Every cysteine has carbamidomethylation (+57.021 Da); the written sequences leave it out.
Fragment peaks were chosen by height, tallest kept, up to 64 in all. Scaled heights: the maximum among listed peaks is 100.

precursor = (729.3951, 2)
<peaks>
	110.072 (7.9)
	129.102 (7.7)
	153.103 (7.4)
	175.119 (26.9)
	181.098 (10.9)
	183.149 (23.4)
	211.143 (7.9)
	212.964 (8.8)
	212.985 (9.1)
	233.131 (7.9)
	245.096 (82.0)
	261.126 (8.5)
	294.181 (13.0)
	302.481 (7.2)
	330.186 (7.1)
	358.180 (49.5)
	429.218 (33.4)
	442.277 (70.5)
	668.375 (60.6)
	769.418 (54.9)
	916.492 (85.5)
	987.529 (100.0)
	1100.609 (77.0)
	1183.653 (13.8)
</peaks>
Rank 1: IPM(ox)IAFTPEPGIR
Confidence in the match: 75%
Also possible: IPM(ox)LAFTPEPGIR - 25%
Leucine and isoleucine cannot be told apart here.
Measured neutral mass: 1456.776 Da
Fragment matches, assuming the first:
y1: 175.119
a2: 183.149
b2: 211.143
internal M(ox)I-CO: 233.131
internal PM(ox): 245.096
internal M(ox)I: 261.126
b3-CH4SO: 294.181
a3: 330.186
b3: 358.180
internal PM(ox)IA: 429.218
y4: 442.277
y6: 668.375
y7: 769.418
y8: 916.492
y9: 987.529
y10: 1100.609
y11-CH4SO: 1183.653

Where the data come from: Biological source: Microbacterium sp. Digest: trypsin. The measurements were made on Q Exactive HF.